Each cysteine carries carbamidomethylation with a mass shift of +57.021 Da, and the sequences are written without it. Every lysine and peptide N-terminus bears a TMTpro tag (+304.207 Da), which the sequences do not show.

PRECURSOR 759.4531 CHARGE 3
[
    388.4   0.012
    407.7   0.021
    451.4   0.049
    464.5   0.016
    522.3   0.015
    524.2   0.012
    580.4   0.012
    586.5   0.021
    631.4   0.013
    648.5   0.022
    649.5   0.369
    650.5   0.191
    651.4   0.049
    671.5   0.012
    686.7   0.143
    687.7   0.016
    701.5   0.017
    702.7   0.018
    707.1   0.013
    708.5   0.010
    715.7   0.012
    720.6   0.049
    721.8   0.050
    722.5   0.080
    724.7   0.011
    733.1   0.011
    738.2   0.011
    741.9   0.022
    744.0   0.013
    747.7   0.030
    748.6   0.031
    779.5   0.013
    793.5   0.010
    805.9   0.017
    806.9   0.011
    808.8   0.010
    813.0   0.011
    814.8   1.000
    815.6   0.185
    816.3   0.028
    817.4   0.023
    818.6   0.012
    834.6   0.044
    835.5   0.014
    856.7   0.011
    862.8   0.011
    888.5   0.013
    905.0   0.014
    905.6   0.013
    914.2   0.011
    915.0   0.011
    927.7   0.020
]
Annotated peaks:
451.4 → y1 +K
649.5 → y3 +PT
720.6 → y4 +A
834.6 → y5 +N
927.7 → b6
586.5 → b8++ +DE
686.7 → b10++ +EA
814.8 → b13++ +ANA
650.5 → y3 isotope
835.5 → y5 isotope
What it could be:
1. ALLVLLDEEAANAPTK 99%
Modified residues: only the fixed ones
Chemical formula: C90[13C]14H176N20[15N]4O31
Calculated monoisotopic mass: 2275.3284 Da
Mass error: +4.0 ppm
Intensity explained: 67%
Bond coverage: 7 of 15
Species: Homo sapiens
Stretches of unproven order: A1-L6, D7-E8, E9-A10, P14-T15

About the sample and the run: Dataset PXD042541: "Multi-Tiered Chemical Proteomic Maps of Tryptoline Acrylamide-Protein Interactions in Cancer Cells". The sample was taken from Homo sapiens. The sample: strain: Ramos; material: cells. Protease used: trypsin. Precursor fragmentation: CID. Low-resolution MS/MS; allow 0.5 m/z on fragment masses.